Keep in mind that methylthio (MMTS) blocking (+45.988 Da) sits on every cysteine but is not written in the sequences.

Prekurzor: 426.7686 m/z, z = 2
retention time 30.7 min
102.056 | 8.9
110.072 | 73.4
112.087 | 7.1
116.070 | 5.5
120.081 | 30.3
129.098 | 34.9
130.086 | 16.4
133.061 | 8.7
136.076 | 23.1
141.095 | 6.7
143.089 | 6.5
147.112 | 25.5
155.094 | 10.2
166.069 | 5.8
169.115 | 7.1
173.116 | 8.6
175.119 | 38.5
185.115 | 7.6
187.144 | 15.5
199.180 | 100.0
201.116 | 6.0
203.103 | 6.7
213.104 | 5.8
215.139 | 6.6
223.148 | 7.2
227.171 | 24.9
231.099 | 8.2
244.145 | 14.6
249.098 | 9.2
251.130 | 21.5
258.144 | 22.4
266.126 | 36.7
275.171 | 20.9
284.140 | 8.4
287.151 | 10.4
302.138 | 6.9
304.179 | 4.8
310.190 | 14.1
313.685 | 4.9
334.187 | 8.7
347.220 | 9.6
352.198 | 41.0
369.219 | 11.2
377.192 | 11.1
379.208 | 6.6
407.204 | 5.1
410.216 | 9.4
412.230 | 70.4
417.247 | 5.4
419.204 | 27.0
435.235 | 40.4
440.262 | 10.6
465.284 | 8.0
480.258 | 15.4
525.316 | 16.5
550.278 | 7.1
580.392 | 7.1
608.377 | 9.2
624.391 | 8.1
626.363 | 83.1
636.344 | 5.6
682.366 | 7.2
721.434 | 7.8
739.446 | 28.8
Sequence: LLTIHQK
Chance of being right: 99%
Elemental formula: C39H69N11O10; Mass error: -0.3 ppm; Explained intensity: 53%; Bond coverage: 6 of 6; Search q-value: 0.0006; Protein: Chromosome 10 open reading frame, human C15orf48 (C10H15ORF48, A0A8V0YYX0); Protein positions: 65-71; Order taken from the database: none
Marked peaks:
147.112,y_1+
275.171,y_2+
412.230,y_3+
525.316,y_4+
626.363,y_5+
313.685,y_5++
739.446,y_6+
130.086,y_1-NH3+
258.144,y_2-NH3+
721.434,y_6-H2O+
199.180,a_2+
187.144,LT-CO internal
215.139,LT internal
266.126,HQ internal
334.187,TIH-H2O internal
352.198,TIH internal
379.208,IHQ internal
465.284,LTIH internal
480.258,TIHQ internal
110.072,imm(H)

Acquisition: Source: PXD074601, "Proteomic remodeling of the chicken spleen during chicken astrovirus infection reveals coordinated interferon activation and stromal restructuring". Organism of origin: Gallus gallus. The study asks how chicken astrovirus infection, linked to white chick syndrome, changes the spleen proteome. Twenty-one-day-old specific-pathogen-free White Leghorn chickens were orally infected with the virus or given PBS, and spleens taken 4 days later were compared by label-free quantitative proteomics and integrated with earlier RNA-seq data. Recorded for this sample: strain: specific-pathogen-free White Leghorn; material: spleen; time: 4 days post-infection. Protease used: trypsin. Note that the instrument was Q Exactive.